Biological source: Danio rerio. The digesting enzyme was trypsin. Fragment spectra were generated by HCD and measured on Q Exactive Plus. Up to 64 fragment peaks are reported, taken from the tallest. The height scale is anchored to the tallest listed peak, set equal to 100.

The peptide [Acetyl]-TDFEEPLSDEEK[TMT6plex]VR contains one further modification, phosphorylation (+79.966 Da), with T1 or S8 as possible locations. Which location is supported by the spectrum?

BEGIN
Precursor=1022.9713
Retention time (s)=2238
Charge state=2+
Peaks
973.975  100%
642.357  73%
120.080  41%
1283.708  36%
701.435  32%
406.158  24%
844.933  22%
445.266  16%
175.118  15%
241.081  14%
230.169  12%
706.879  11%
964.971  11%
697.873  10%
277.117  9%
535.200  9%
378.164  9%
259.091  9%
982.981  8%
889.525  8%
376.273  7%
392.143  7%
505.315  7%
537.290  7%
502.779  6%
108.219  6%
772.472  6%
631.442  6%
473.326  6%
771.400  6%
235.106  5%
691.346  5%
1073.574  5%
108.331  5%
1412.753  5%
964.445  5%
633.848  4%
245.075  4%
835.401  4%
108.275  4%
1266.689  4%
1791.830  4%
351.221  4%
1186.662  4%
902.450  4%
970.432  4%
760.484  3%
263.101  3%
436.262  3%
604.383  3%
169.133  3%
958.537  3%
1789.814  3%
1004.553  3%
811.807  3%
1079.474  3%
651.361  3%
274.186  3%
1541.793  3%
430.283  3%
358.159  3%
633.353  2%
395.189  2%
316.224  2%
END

site: S8 | peptide: [Acetyl]-TDFEEPLS[Phospho]DEEK[TMT6plex]VR. Compatible with b2 at 259.091, b3 at 406.158 and b4 at 535.200: S8. Not compatible: T1.

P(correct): 0.99
Marked peaks: 973.975 = p-H3PO4^2; 642.357 = y9-H3PO4^2; 120.080 = imm(F); 1283.708 = y9-H3PO4; 406.158 = b3; 844.933 = y12-H3PO4^2; 175.118 = y1; 241.081 = b2-H2O; 230.169 = cleaved tag; 706.879 = y10-H3PO4^2; 277.117 = FE internal; 535.200 = b4; 378.164 = a3; 259.091 = b2; 889.525 = y5; 392.143 = DFE internal; 537.290 = y7-H3PO4^2; 631.442 = y3; 771.400 = y11-H3PO4^2; 235.106 = DF-CO internal; 691.346 = y9^2; 1073.574 = y7-H3PO4; 1412.753 = y10-H3PO4; 245.075 = DE internal; 1186.662 = y8-H3PO4; 902.450 = y13-H3PO4^2; 760.484 = y4; 263.101 = DF internal; 1004.553 = y6; 274.186 = y2; 1541.793 = y11-H3PO4